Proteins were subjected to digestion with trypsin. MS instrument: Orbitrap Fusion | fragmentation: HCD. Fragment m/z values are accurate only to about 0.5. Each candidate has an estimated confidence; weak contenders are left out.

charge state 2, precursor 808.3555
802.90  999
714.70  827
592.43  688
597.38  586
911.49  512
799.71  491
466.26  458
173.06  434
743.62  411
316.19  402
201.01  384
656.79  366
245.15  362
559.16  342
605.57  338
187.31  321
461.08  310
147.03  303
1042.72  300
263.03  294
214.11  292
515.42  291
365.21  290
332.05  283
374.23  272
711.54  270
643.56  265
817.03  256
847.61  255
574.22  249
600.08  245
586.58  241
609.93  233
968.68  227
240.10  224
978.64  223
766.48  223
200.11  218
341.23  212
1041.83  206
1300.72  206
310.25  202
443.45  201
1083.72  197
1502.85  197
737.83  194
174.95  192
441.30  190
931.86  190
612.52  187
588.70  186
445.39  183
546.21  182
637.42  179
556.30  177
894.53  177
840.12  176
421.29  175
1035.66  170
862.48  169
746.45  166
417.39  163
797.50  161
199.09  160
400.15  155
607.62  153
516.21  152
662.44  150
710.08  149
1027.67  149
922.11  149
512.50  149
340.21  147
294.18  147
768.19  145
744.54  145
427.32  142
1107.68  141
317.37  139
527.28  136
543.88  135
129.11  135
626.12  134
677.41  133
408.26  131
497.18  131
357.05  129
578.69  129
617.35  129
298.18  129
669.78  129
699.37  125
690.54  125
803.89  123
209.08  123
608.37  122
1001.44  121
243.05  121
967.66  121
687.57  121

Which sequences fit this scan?
ISDEEMNTVMTAM(ox)K [near certain]

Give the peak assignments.
129.11 [y(1)-H2O]; 147.03 [y(1)]; 173.06 [a(2)]; 201.01 [b(2)]; 294.18 [y(2)]; 298.18 [b(3)-H2O]; 316.19 [b(3)]; 365.21 [y(3)]; 427.32 [b(4)-H2O]; 445.39 [b(4)]; 466.26 [y(4)]; 546.21 [a(5)]; 556.30 [b(5)-H2O]; 574.22 [b(5)]; 586.58 [y(10)(2+)]; 597.38 [y(5)]; 677.41 [a(6)]; 797.50 [y(7)]; 799.71 [parent-H2O(2+)]; 911.49 [y(8)]; 1001.44 [b(9)-H2O]; 1300.72 [y(11)]

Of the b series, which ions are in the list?
b2, b3, b4 and b5.

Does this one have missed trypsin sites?
No missed cleavages.

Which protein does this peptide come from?
STAS/SEC14 domain-containing protein (KEC54_07920, A0AAX3WN49), residues 21 to 34; number of other genes with the same peptide: 2.